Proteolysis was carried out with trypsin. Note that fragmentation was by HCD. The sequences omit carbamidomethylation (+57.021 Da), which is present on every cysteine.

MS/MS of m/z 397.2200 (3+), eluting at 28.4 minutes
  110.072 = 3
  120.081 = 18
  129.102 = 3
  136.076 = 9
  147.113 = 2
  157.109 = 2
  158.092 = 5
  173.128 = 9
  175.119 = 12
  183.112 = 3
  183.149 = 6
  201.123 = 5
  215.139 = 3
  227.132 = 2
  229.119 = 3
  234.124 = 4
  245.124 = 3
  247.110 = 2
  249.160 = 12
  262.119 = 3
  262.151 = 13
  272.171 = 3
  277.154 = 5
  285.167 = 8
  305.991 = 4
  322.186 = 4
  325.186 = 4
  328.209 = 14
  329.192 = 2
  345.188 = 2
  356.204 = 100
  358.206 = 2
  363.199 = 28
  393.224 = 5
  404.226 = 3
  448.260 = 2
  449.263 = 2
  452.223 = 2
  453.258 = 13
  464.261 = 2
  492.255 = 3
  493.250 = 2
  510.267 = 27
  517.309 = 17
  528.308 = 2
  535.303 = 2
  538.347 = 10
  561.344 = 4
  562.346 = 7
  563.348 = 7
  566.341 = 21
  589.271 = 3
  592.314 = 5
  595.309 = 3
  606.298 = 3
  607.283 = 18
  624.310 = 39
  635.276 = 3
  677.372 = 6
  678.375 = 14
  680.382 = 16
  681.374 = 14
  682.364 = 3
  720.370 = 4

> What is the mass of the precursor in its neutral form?
The expression (m/z − 1.00728) × 3 evaluates to 1188.638 Da.

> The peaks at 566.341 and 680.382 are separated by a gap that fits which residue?
Gap of 114.041 observed, consistent with residue mass 114.043 for asparagine (N).

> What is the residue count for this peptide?
10 residues in total.

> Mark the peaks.
- y1+ +R, 175.119
- y2+ +S, 262.151
- y3+ +T, 363.199
- y4+ +F, 510.267
- y5+ +N, 624.310
- b2+ +RQ, 285.167
- b3+ +A, 356.204
- b4+ +P, 453.258
- b4++, 227.132
- b5+ +I, 566.341
- b6+ +N, 680.382
- y1-H2O+, 157.109
- y1-NH3+, 158.092
- y2-NH3+, 245.124
- y3-H2O+, 345.188
- y4-H2O+, 492.255
- y5-H2O+, 606.298
- y5-NH3+, 607.283
- y6-NH3+, 720.370
- a3+, 328.209
- a5+, 538.347
- int NF-CO, 234.124
- int NF, 262.119
- int PIN, 325.186
- immonium F, 120.081

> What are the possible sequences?
RQAPINFTSR
Est. probability: 99%
Next best: none in contention